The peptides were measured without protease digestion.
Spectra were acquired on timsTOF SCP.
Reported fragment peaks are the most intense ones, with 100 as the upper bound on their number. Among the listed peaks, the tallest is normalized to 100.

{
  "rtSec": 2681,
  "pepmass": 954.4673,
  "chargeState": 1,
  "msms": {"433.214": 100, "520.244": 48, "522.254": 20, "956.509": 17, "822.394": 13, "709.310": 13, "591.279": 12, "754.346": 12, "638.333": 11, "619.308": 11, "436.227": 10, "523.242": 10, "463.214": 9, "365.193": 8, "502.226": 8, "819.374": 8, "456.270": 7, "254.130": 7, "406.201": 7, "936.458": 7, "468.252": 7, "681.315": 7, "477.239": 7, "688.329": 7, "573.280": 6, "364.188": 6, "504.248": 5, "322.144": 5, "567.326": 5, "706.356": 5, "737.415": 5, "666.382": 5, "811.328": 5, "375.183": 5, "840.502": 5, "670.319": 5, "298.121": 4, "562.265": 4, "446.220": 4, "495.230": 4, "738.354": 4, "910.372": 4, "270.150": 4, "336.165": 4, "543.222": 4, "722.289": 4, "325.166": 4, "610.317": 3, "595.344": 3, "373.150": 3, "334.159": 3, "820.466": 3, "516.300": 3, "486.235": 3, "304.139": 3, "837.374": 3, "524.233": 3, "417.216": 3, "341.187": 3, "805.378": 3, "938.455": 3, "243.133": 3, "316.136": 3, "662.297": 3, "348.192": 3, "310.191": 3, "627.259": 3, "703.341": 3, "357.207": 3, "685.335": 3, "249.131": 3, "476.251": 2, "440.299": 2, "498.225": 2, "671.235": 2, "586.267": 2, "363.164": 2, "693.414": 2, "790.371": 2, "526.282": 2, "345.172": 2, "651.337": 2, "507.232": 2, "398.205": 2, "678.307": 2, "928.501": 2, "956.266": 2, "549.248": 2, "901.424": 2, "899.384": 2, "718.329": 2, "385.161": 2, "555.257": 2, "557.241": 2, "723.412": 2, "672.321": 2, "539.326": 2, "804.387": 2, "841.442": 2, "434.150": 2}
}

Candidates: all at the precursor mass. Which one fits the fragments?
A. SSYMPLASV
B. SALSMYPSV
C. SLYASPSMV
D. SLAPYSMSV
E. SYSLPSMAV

C

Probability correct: 0.99
Fragment assignments: 249.131 y2+; 336.165 y3+; 433.214 y4+; 520.244 y5+; 591.279 y6+; 754.346 y7+; 364.188 b3+; 522.254 b5+; 619.308 b6+; 706.356 b7+; 837.374 b8+; 502.226 y5-H2O+; 573.280 y6-H2O+; 417.216 b4-H2O+; 504.248 b5-H2O+; 688.329 b7-H2O+; 819.374 b8-H2O+; 936.458 precursor-H2O+; 298.121 int(PSM-H2O); 316.136 int(PSM); 322.144 int(YAS); 348.192 int(LYA)